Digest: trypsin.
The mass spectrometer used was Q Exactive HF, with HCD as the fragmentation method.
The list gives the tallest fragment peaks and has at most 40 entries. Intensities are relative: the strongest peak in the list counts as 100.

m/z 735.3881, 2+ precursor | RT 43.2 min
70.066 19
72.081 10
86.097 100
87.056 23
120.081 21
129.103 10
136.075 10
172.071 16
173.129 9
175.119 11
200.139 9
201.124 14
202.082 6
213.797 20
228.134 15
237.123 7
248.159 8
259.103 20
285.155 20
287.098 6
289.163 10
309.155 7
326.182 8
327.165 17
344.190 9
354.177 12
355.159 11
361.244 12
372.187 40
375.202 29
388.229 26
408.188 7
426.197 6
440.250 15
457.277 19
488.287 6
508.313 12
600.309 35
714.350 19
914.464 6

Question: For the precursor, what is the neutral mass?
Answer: That works out to 1468.762 Da: (m/z − 1.00728) × 2.

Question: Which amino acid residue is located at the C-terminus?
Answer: R = arginine.

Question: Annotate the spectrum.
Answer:
70.066 → imm(P)
72.081 → imm(V)
86.097 → imm(L/I)
87.056 → imm(N)
172.071 → int(NG)
173.129 → a2
175.119 → y1
200.139 → int(LN-CO)
201.124 → b2
202.082 → int(SN)
228.134 → int(LN)
259.103 → int(SNG)
285.155 → int(NGI)
289.163 → y2
344.190 → a4
354.177 → b4-H2O
355.159 → b4-NH3
372.187 → b4
388.229 → y3
426.197 → int(NPDV)
600.309 → y5
714.350 → y6
914.464 → y8

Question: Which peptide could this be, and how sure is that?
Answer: LSNGIASLNPDVNR
Assignment confidence: confident, 99%
Close rivals: none